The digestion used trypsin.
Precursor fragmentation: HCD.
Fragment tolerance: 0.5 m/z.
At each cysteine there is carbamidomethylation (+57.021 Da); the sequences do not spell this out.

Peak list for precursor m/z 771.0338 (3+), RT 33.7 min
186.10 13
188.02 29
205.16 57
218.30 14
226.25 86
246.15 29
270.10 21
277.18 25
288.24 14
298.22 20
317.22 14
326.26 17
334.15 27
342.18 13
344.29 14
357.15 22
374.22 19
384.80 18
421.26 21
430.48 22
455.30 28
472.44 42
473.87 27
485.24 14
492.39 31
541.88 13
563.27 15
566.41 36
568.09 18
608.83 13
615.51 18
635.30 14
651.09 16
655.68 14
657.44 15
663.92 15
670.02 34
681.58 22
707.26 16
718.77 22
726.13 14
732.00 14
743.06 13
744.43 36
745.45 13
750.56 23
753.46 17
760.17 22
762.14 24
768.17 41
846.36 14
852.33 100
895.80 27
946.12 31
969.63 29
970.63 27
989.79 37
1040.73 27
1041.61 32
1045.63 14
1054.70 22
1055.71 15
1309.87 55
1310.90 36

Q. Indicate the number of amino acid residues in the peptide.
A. The peptide is 23 residues long.

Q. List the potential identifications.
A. GM[Oxidation]ESTSPAPKPGDAPQSNAPEVK
Conf.: firm, 99%

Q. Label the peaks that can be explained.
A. b2 205.16 | y2 246.15 | b3 334.15 | b4 421.26 | y4-NH3 455.30 | y4 472.44 | y13^2 655.68 | y6 657.44 | y7 744.43 | y7 13C 745.45 | y15^2 768.17 | y17^2 852.33 | y18^2 895.80 | y19^2 946.12 | y9 969.63 | y20^2 989.79 | y10 1040.73 | y13 1309.87 | y13 13C 1310.90

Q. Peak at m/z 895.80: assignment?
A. It is y18^2 at m/z 895.80: the last 18 residues (SPAPKPGDAPQSNAPEVK), charge 2+.

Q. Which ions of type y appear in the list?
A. y2, y4, y6, y7, y9, y10, y13, y15, y17, y18, y19 and y20.

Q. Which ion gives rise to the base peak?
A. m/z 852.33, ion y17^2, the last 17 residues (PAPKPGDAPQSNAPEVK), charge 2+.

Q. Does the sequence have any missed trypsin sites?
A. Zero.